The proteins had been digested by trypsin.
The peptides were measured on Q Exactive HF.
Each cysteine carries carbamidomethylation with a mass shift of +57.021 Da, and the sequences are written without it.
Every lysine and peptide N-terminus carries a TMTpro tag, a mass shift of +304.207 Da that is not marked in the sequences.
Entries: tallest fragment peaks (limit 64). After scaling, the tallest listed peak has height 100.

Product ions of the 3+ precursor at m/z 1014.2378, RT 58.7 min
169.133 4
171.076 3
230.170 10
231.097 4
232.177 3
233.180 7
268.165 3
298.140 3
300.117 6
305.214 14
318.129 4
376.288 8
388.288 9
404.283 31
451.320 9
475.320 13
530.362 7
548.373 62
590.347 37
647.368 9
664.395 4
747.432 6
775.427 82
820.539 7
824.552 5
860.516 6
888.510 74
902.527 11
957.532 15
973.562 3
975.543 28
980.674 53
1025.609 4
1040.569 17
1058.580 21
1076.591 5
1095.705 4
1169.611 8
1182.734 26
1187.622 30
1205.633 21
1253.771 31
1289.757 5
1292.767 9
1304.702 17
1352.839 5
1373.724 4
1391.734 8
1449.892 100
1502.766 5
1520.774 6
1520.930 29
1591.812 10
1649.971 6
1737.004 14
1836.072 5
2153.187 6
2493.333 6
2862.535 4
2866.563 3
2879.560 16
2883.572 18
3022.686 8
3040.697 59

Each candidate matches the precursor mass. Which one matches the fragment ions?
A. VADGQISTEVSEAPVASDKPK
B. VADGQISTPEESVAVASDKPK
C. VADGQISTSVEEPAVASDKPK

The answer is A.

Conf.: high
Annotated peaks: 231.097 = internal TE, 268.165 = internal APV, 298.140 = internal EAP, 300.117 = internal STE-H2O, 305.214 = whole tag, 318.129 = internal STE, 376.288 = a1, 404.283 = b1, 451.320 = y1, 475.320 = b2, 530.362 = y2-H2O, 548.373 = y2, 590.347 = b3, 647.368 = b4, 747.432 = a5, 775.427 = b5, 860.516 = a6, 888.510 = b6, 902.527 = internal PVASDK, 957.532 = b7-H2O, 975.543 = b7, 980.674 = y3, 1058.580 = b8-H2O, 1076.591 = b8, 1095.705 = y4, 1182.734 = y5, 1187.622 = b9-H2O, 1205.633 = b9, 1253.771 = y6, 1304.702 = b10, 1352.839 = y7, 1373.724 = b11-H2O, 1391.734 = b11, 1449.892 = y8, 1502.766 = b12-H2O, 1520.774 = b12, 1520.930 = y9, 1591.812 = b13, 1649.971 = y10, 1737.004 = y11, 1836.072 = y12, 2153.187 = y15, 2493.333 = b19, 3040.697 = parent